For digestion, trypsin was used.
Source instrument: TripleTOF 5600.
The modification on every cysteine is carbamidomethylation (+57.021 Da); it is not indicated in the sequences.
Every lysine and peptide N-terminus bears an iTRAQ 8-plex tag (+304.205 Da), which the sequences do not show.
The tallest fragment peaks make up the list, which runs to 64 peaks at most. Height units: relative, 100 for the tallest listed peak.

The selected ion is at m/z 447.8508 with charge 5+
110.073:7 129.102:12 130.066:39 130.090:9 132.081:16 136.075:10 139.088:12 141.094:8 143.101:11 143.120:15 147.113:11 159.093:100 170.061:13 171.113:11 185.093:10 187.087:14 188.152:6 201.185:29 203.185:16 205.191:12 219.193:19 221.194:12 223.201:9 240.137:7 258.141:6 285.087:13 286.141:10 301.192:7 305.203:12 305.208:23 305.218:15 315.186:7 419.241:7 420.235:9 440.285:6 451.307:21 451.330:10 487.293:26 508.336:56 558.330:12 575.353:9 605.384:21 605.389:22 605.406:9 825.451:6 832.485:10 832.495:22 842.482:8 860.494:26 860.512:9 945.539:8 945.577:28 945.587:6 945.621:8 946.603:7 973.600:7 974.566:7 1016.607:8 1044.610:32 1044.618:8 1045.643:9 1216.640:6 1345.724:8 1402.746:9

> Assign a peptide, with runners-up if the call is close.
NRPTSIAWDGLDPGK
Assignment confidence: very high

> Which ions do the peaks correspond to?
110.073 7 ?
129.102 12 ?
130.066 39 ?
130.090 9 ?
132.081 16 ?
136.075 10 ?
139.088 12 ?
141.094 8 ?
143.101 11 ?
143.120 15 ?
147.113 11 ?
159.093 100 immonium W
170.061 13 ?
171.113 11 ?
185.093 10 ?
187.087 14 ?
188.152 6 ?
201.185 29 ?
203.185 16 ?
205.191 12 ?
219.193 19 ?
221.194 12 ?
223.201 9 ?
240.137 7 ?
258.141 6 ?
285.087 13 ?
286.141 10 int(PTS)
301.192 7 ?
305.203 12 ?
305.208 23 ?
305.218 15 ?
315.186 7 ?
419.241 7 ?
420.235 9 ?
440.285 6 ?
451.307 21 ?
451.330 10 ?
487.293 26 b6++
508.336 56 y2
558.330 12 b2-NH3
575.353 9 b2
605.384 21 ?
605.389 22 y3
605.406 9 ?
825.451 6 ?
832.485 10 ?
832.495 22 a5
842.482 8 b5-H2O
860.494 26 b5
860.512 9 ?
945.539 8 ?
945.577 28 ?
945.587 6 ?
945.621 8 ?
946.603 7 ?
973.600 7 ?
974.566 7 ?
1016.607 8 ?
1044.610 32 b7
1044.618 8 ?
1045.643 9 ?
1216.640 6 ?
1345.724 8 b9
1402.746 9 b10

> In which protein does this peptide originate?
Phosphatidylethanolamine-binding protein 1 (PEBP1, A0ABI7Z938), residues 91 to 105.